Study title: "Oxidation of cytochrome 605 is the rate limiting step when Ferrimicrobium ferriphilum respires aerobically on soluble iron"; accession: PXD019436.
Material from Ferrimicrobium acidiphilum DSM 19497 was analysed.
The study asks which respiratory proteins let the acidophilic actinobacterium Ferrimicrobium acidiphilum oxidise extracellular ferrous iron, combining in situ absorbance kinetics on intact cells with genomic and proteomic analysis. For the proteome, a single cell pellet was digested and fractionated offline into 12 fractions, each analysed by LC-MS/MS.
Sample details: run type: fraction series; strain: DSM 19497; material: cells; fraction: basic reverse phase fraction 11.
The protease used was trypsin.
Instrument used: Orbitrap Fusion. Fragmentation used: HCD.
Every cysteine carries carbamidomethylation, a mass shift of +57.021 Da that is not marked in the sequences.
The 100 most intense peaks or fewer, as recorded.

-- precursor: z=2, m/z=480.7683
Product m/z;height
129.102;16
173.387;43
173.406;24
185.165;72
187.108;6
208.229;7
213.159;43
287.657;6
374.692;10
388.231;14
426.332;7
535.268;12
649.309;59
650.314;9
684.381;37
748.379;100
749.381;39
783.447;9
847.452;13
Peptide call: IVVNM[Oxidation]GVGR
Match probability: 99%
Calculated mass: 959.5222 Da; Error: -0.2 ppm; Cleavages seen: 5 of 8; Species: Ferrimicrobium acidiphilum; Precursor neutral mass: 959.522 Da; Order not shown by the fragments: G6-R9
Peaks accounted for: 185.165 a2+, 213.159 b2+, 374.692 y7++, 388.231 y4+, 535.268 y5+, 649.309 y6+, 650.314 y6+ M+1, 684.381 y7-CH4SO+, 748.379 y7+, 749.381 y7+ M+1, 783.447 y8-CH4SO+, 847.452 y8+